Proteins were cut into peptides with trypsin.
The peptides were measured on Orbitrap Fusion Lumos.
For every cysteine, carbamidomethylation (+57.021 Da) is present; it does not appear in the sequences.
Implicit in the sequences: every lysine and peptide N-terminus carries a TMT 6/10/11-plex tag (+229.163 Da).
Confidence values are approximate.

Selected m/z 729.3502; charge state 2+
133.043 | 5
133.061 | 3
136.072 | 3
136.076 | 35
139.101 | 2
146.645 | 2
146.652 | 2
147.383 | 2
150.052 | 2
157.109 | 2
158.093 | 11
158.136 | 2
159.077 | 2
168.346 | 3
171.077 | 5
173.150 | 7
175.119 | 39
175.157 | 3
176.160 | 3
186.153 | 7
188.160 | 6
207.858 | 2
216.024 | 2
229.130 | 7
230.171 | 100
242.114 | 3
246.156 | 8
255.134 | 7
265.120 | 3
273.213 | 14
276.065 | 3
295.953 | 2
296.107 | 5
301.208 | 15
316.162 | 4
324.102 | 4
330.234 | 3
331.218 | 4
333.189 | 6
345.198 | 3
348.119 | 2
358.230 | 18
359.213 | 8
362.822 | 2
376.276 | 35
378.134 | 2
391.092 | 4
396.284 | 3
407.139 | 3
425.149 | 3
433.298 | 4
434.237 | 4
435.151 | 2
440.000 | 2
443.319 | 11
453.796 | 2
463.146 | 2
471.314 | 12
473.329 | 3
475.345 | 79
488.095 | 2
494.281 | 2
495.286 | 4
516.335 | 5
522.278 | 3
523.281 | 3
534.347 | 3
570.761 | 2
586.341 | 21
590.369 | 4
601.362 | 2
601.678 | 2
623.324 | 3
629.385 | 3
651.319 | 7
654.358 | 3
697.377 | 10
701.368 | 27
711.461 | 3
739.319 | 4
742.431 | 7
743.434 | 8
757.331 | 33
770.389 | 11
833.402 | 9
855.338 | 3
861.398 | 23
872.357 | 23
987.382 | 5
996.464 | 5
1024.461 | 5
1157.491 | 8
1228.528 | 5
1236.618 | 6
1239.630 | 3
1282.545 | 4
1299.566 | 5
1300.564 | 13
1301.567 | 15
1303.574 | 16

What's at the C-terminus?
R, arginine.

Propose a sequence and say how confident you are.
AGIDDCYTSAR
Chance of being right: 0.99

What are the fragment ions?
175.119  y1 +R
246.156  y2 +A
333.189  y3 +S
434.237  y4 +T
757.331  y6 +CY
872.357  y7 +D
987.382  y8 +D
1157.491  y10 +GI
301.208  b1 +A
358.230  b2 +G
471.314  b3 +I
586.341  b4 +D
701.368  b5 +D
861.398  b6 +C
1024.461  b7 +Y
157.109  y1-H2O
158.093  y1-NH3
229.130  y2-NH3
316.162  y3-NH3
739.319  y6-H2O
855.338  y7-NH3
273.213  a1
330.234  a2
443.319  a3
833.402  a6
996.464  a7
391.092  int. DDC
407.139  int. CYT-H2O
425.149  int. CYT
133.043  Imm-C(cam)
136.076  Imm-Y
230.171  whole tag

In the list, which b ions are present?
b1, b2, b3, b4, b5, b6 and b7.

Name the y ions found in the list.
y1, y2, y3, y4, y6, y7, y8 and y10.